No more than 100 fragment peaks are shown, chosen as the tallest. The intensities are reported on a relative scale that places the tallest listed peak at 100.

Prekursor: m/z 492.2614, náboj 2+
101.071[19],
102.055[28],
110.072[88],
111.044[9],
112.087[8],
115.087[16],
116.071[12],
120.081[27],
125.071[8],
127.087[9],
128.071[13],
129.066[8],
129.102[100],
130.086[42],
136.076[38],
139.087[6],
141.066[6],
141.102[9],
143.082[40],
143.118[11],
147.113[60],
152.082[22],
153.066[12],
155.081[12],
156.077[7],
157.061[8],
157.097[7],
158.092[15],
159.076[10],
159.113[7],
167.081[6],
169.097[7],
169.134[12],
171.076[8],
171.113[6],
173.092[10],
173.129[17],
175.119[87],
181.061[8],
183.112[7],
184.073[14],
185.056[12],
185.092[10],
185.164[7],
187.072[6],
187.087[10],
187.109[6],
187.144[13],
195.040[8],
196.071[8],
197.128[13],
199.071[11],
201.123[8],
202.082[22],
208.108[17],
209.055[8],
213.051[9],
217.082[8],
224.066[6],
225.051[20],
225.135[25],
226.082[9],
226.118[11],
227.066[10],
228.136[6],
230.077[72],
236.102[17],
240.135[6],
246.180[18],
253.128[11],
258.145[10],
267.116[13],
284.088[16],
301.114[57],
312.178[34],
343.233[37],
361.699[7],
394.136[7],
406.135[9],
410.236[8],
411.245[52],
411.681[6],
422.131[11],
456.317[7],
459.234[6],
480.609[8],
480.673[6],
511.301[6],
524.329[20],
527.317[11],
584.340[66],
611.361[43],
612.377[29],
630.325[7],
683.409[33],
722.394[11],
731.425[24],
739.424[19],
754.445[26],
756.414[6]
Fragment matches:
147.113 y(1) +K
246.180 y(2) +V
343.233 y(3) +P
527.317 y(5) +PS
584.340 y(6) +G
683.409 y(7) +V
754.445 y(8) +A
230.077 b(2) +ND
301.114 b(3) +A
129.102 y(1)-18
130.086 y(1)-17
213.051 b(2)-17
284.088 b(3)-17
202.082 a(2)
228.136 internal-AVG
Candidate: NDAVGPSPVK
P(correct): 0.99
Molecular formula: C42H70N12O15
Calculated monoisotopic mass: 982.5084 Da
Bonds covered: 7 of 9
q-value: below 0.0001
Protein match: ATP-dependent RNA helicase DHX33 (ath, Q9VL25)
Residues: 11-20
Organism: Drosophila melanogaster
Measured neutral mass: 982.508 Da

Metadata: The origin of the sample is Drosophila melanogaster. Digestion enzyme: trypsin. MS/MS on Q Exactive, fragmentation by HCD.